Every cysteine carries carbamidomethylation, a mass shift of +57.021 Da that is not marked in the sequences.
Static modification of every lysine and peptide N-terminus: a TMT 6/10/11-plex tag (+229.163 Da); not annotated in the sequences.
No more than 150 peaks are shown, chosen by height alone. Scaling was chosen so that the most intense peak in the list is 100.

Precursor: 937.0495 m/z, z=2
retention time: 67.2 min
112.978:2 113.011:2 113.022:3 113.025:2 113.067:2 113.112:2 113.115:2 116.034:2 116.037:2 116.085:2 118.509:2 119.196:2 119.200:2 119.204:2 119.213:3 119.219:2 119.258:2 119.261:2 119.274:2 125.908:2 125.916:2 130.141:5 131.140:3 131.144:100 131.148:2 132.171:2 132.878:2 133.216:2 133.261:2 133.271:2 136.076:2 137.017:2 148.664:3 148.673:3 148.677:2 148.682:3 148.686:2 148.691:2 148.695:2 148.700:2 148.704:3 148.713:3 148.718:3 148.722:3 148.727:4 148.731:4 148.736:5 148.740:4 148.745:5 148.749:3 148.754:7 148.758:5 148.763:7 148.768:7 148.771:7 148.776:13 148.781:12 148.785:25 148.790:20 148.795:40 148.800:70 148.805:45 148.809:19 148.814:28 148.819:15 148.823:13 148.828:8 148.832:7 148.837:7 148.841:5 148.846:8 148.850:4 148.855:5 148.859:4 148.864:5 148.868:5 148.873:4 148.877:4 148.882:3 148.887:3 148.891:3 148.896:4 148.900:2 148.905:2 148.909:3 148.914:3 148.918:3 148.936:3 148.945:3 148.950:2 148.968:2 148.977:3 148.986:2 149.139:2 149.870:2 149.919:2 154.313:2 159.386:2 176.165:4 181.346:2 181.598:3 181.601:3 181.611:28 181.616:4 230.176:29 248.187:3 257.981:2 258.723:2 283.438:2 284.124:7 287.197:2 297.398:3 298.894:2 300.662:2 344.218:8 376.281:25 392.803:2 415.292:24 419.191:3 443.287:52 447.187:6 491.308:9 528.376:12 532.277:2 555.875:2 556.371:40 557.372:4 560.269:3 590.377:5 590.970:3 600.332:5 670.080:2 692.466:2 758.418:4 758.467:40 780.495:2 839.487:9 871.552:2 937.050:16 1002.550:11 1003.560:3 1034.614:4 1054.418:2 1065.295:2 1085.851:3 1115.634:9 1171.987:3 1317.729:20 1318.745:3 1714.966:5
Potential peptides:
- GGVIPGEYIPAVDK [99%]
PTMs: only the fixed ones
Elemental formula: C81[13C]8H143N17[15N]2O24
Source protein: Elongation factor G (fusA, P0A6N0)
Protein positions: 542-555
Taxon: Escherichia coli
Neutral mass: 1872.084 Da
Annotated peaks:
130.141: tag reporter
131.140: tag reporter
131.144: tag reporter
131.148: tag reporter
136.076: imm Y
284.124: internal PGE
287.197: b1
344.218: b2
376.281: y1
415.292: a3
443.287: b3
491.308: y2
528.376: a4
556.371: b4
557.372: b4 13C
590.377: y3
758.467: y5
839.487: b7
871.552: y6
937.050: precursor(2+)
1002.550: b8
1003.560: b8 13C
1034.614: y7
1115.634: b9
1317.729: y10

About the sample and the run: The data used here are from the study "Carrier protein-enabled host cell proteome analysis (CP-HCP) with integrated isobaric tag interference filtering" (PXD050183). Organism of origin: Escherichia coli. Experimental condition: strain: DH5-alpha; material: cell lysate digest; medium: LB broth. Protein cleavage by trypsin. Peptides were fragmented with HCD and the spectra were recorded on Orbitrap Fusion.